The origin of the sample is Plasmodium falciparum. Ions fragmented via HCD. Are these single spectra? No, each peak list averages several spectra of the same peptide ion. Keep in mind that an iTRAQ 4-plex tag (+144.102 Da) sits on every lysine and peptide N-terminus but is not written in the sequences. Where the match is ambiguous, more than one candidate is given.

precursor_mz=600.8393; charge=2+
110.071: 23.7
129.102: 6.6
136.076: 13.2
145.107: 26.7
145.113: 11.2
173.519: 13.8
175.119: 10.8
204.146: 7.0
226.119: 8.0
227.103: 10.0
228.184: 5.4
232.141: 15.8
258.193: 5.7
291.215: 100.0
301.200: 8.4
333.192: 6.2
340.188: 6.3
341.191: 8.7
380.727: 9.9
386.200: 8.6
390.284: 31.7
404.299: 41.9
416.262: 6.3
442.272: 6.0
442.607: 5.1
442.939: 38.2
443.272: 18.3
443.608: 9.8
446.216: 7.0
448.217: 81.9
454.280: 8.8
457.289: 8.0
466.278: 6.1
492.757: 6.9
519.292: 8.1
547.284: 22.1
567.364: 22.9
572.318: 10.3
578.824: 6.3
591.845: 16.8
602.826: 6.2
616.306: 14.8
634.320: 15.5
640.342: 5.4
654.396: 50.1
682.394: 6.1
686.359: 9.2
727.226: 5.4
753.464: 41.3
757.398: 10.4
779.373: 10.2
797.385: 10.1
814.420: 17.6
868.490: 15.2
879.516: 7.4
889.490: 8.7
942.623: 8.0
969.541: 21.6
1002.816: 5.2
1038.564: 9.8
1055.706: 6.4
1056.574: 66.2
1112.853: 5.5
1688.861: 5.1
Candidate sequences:
- STDVSYLK (99%)
Modifications: only the fixed ones; Elemental formula: C48[13C]6H89N11[15N]2O17; Intensity explained: 51%; Order not shown by the fragments: none
Ions assigned: 291.22 y1; 448.22 b3; 654.40 y4; 404.30 y2; 753.46 y5; 145.11 cleaved tag; 567.36 y3; 547.28 b4; 969.54 y7; 232.14 b1; 634.32 b5; 868.49 y6; 616.31 b5-H2O; 136.08 Imm-Y; 779.37 b6-H2O; 797.39 b6; 519.29 a4; 204.15 a1; 333.19 b2